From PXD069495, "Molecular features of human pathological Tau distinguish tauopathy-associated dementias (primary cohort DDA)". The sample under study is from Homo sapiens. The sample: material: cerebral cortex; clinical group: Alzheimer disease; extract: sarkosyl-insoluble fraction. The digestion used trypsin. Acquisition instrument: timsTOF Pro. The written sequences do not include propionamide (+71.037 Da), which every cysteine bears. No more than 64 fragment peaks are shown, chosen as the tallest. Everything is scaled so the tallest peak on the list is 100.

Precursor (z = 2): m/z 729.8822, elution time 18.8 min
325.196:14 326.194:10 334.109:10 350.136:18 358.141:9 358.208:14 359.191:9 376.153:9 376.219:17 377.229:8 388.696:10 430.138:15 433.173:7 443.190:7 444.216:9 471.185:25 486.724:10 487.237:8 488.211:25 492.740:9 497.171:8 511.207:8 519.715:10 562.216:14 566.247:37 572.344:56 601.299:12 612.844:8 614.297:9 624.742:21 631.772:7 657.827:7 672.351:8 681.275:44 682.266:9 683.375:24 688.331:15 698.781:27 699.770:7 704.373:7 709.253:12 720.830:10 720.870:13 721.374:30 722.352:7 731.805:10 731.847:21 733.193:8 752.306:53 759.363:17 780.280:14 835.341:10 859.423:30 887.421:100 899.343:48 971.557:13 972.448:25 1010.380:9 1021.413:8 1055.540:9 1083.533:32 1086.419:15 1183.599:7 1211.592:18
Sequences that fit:
1) SREDLSAQPVQTK - secure, 99%
Precursor error: +1.7 ppm; Bonds covered: 8 of 12; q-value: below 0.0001; Source protein: Tight junction protein 1 (TJP1, Q07157); Precursor neutral mass: 1457.750 Da
Fragment annotation: 376.219 y3 +QTK, 572.344 y5 +PV, 971.557 y9, 488.211 b4, 601.299 b5 +L, 688.331 b6 +S, 759.363 b7 +A, 887.421 b8 +Q, 444.216 b8++, 492.740 b9++ +P, 1083.533 b10 +V, 1211.592 b11 +Q, 358.208 y3-H2O, 359.191 y3-NH3, 683.375 y6-NH3, 471.185 b4-NH3, 859.423 a8, 720.870 precursor-H2O++, 721.374 precursor-NH3++